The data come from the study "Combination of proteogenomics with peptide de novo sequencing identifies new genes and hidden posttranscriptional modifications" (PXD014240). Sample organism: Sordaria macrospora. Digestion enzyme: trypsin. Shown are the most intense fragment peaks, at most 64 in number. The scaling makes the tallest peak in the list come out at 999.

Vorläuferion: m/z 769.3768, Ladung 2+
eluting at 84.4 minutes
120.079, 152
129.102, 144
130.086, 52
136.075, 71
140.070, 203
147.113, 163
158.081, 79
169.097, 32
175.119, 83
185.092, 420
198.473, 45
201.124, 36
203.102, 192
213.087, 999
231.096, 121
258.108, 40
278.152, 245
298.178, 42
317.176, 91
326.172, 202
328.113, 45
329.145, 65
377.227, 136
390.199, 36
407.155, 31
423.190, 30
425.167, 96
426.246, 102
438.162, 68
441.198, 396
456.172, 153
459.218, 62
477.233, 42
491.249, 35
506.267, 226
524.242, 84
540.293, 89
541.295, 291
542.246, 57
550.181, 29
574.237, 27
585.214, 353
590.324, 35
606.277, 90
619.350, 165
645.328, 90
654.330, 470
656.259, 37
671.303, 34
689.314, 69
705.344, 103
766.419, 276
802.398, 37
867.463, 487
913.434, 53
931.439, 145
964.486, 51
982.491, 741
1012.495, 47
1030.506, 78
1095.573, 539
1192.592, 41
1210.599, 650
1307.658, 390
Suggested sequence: ETPDLDTFIEVMK
Confidence in the match: very strong
Calculated mass: 1536.7382 Da
Intensity explained: 69%
Bonds covered: 11 of 12
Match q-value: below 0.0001
Organism: Sordaria macrospora
Stretches of unproven order: E1-T2
Matched peaks: b2-H2O (213.087), y8 (982.491), y10 (1210.599), y9 (1095.573), y7 (867.463), y11 2+ (654.330), int. PDLD (441.198), y11 (1307.658), y6 (766.419), y2 (278.152), y4 (506.267), int. PDL (326.172), a2 (203.102), y5 (619.350), y1 (147.113), immonium F (120.079), y1-H2O (129.102), y3 (377.227), b2 (231.096), b4-H2O (425.167), y11-H2O 2+ (645.328), int. PDLDTF (689.314), int. PDLDT (542.246), y1-NH3 (130.086), y8-H2O (964.486), int. LDTF (477.233), y10-H2O (1192.592), int. FIE (390.199), int. TFIE (491.249)